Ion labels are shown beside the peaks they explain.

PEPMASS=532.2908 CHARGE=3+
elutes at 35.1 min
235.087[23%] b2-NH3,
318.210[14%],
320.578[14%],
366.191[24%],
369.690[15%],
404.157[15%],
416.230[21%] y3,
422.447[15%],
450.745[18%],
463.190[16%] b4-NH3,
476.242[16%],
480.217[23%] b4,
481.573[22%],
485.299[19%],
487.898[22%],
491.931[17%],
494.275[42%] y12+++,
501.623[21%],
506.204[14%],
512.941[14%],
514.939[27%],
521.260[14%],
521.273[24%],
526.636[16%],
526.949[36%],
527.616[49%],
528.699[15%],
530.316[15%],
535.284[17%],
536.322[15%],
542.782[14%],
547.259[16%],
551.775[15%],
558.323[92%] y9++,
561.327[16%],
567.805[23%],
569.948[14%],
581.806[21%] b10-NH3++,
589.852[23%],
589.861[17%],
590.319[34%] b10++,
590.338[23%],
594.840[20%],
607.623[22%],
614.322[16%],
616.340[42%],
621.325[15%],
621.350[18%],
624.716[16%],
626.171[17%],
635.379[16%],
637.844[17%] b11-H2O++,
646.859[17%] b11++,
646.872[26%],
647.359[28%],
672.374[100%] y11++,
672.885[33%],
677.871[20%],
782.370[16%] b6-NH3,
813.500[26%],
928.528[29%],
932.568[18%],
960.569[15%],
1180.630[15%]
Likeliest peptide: NHLDYRPVALLFH
Estimated probability: 90%
Not ruled out: none close
Modified residues: none | Chemical formula: C75H111N21O18 | Theoretical neutral mass: 1593.8416 Da | Share of listed intensity explained: 29% | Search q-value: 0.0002 | Protein: Phosphatidylinositol 3,4,5-trisphosphate 3-phosphatase and dual-specificity protein phosphatase PTEN (Pten, O08586) | Protein positions: 184-196 | Species: Mus musculus | Measured neutral mass: 1593.851 Da | Order not shown by the fragments: L3-D4, Y5-L10, F12-H13

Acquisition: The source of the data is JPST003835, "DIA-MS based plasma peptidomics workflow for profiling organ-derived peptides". This one is from Mus musculus. Experimental condition: material: liver; extract: endogenous peptide extract. No enzymatic digestion preceded the measurement of these peptides. Data were collected on timsTOF HT.